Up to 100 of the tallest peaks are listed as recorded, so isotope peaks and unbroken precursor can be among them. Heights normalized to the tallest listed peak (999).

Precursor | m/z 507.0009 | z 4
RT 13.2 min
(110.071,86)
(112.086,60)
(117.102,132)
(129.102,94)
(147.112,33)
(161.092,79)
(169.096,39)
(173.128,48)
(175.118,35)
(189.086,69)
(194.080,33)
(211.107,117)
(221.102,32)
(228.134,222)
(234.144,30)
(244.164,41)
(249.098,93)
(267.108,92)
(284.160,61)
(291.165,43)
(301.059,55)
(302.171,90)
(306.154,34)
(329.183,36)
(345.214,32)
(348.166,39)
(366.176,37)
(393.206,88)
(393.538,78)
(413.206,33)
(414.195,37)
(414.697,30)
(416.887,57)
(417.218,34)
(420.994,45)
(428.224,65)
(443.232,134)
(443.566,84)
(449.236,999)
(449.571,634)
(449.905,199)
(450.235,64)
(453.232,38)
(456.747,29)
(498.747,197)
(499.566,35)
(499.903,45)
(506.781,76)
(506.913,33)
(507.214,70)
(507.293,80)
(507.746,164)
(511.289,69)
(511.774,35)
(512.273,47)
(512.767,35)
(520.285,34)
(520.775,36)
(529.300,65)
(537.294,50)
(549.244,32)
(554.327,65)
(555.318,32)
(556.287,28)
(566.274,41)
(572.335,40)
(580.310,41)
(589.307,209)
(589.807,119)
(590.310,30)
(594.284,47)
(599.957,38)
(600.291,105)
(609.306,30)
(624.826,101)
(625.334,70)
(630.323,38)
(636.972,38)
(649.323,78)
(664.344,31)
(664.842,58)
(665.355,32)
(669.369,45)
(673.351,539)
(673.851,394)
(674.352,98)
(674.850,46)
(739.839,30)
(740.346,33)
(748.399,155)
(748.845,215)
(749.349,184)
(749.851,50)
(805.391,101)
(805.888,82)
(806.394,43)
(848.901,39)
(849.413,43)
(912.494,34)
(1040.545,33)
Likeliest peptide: VQTSLC[Trioxidation]PAHQDKLQHGSK
Confidence in the match: fairly high, 90%
Mods: trioxidation on C6; Chemical formula: C83H137N27O30S; Precursor error: -0.0 ppm; Share of listed intensity explained: 70%; Backbone bonds with an ion: 15 of 17; Source protein: Semenogelin-1 (SEMG1, P04279); Protein positions: 234-251; Order taken from the database: V1-Q2, D11-K12
Ions assigned:
147.11 y1
234.14 y2
291.17 y3
428.22 y4
556.29 y5
669.37 y6
912.49 y8
456.75 y8++
1040.55 y9
520.78 y9++
589.31 y10++
393.21 y10+++
624.83 y11++
416.89 y11+++
673.35 y12++
449.24 y12+++
748.85 y13++
499.57 y13+++
805.39 y14++
848.90 y15++
566.27 y15+++
599.96 y16+++
228.13 b2
329.18 b3
529.30 b5
129.10 y1-H2O
511.77 y9-H2O++
580.31 y10-H2O++
664.34 y12-H2O++
664.84 y12-NH3++
739.84 y13-H2O++
211.11 b2-NH3
511.29 b5-H2O
512.27 b5-NH3
161.09 internal TS-CO
169.10 internal PA
189.09 internal TS
284.16 internal TSL-H2O
302.17 internal TSL
306.15 internal PAH
549.24 internal PAHQD
110.07 immonium H
393.54 y10+++ isotope
417.22 y11+++ isotope
449.57 y12+++ isotope
449.91 y12+++ 2nd isotope
450.24 y12+++ 3rd isotope
499.90 y13+++ isotope
589.81 y10++ isotope
590.31 y10++ 2nd isotope
673.85 y12++ isotope
674.35 y12++ 2nd isotope
674.85 y12++ 3rd isotope
740.35 y13-H2O++ isotope
749.35 y13++ isotope
749.85 y13++ 2nd isotope
805.89 y14++ isotope
806.39 y14++ 2nd isotope

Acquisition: The analysed material came from Homo sapiens. Sample details: material: sperm; extract: acid-extracted protamines, gel bands of protamine 1 and 2. The digestion used trypsin. Analysis was carried out on Orbitrap Fusion Lumos.